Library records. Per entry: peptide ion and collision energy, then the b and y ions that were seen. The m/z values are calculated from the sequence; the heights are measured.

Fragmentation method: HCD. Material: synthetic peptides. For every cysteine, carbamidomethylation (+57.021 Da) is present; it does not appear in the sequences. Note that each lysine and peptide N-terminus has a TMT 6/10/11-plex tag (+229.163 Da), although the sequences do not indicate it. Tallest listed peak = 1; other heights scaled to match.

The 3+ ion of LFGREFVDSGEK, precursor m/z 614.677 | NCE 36
343.254 <0.14> <b1+>
352.226 <0.11> <b4++>
376.276 <0.23> <y1+>
416.748 <0.08> <b5++>
490.282 <0.03> <b6++>
490.323 <0.05> <b2+>
505.318 <0.07> <y2+>
539.816 <0.06> <b7++>
547.344 <0.05> <b3+>
562.340 <0.21> <y3+>
597.329 <1.00> <b8++>
640.845 <0.04> <b9++>
649.372 <0.77> <y4+>
669.356 <0.03> <b10++>
676.854 <0.04> <y10++>
733.878 <0.09> <b11++>
750.388 <0.15> <y11++>
764.399 <0.34> <y5+>
863.467 <0.10> <y6+>
979.556 <0.01> <b6+>
1010.536 <0.06> <y7+>
1078.625 <0.02> <b7+>
1139.578 <0.04> <y8+>
1193.652 <0.06> <b8+>
1466.748 <0.02> <b11+>

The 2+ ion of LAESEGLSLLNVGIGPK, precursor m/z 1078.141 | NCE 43
343.254 <0.61> <b1+>
376.276 <0.37> <y1+>
414.291 <0.47> <b2+>
473.328 <0.70> <y2+>
530.350 <1.00> <y3+>
543.334 <0.55> <b3+>
630.366 <0.29> <b4+>
643.434 <0.18> <y4+>
700.456 <0.38> <y5+>
759.409 <0.33> <b5+>
799.524 <0.12> <y6+>
816.430 <0.59> <b6+>
913.567 <0.09> <y7+>
929.514 <0.35> <b7+>
1016.546 <0.50> <b8+>
1026.651 <0.04> <y8+>
1129.630 <0.17> <b9+>
1226.767 <0.05> <y10+>
1242.714 <0.15> <b10+>
1356.757 <0.15> <b11+>

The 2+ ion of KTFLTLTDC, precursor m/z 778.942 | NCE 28
179.048 <0.10> <y1+>
294.075 <0.11> <y2+>
395.123 <0.08> <y3+>
474.818 <0.10> <b4++>
508.207 <0.04> <y4+>
525.342 <0.20> <b5++>
581.884 <0.36> <b6++>
587.428 <0.03> <b1+>
609.255 <0.03> <y5+>
632.407 <0.42> <b7++>
688.476 <0.02> <b2+>
689.921 <1.00> <b8++>
722.339 <0.01> <y6+>
835.544 <0.03> <b3+>
948.628 <0.05> <b4+>
1049.676 <0.05> <b5+>
1162.760 <0.07> <b6+>
1263.808 <0.04> <b7+>
1378.835 <0.03> <b8+>